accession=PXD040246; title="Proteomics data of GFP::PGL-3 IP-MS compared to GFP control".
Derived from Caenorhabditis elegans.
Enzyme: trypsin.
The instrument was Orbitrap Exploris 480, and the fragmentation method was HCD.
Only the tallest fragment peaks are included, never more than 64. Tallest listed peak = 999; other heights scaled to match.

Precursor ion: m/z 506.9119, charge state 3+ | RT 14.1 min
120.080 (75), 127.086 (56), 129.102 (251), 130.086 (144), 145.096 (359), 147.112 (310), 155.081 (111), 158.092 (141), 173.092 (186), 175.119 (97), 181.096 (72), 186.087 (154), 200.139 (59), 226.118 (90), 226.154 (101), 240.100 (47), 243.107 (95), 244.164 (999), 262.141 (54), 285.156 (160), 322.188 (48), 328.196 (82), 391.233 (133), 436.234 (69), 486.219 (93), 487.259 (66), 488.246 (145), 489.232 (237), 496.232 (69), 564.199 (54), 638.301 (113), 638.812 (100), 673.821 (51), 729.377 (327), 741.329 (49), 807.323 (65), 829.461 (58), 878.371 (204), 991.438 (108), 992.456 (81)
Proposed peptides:
#1 ATAGNIIADKHC(triox)EK - good
Molecular formula: C61H103N19O24S | Calculated mass: 1517.7144 Da | Matched intensity: 41% | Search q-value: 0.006 | Source protein: Proteasome subunit beta (pbs-2, O62102) | Residues: 66-79 | Organism: Caenorhabditis elegans | Residues whose order the peaks leave open: A1-T2, G4-I6, D9-K10, H11-E13
Annotation: {"147.112": "y1", "564.199": "y4", "807.323": "y6", "878.371": "y7", "991.438": "y8", "496.232": "y8(2+)", "638.301": "y11(2+)", "673.821": "y12(2+)", "173.092": "b2", "129.102": "y1-18", "130.086": "y1-17", "155.081": "b2-18", "226.118": "b3-18", "145.096": "a2", "243.107": "internal AGN", "285.156": "internal GNI"}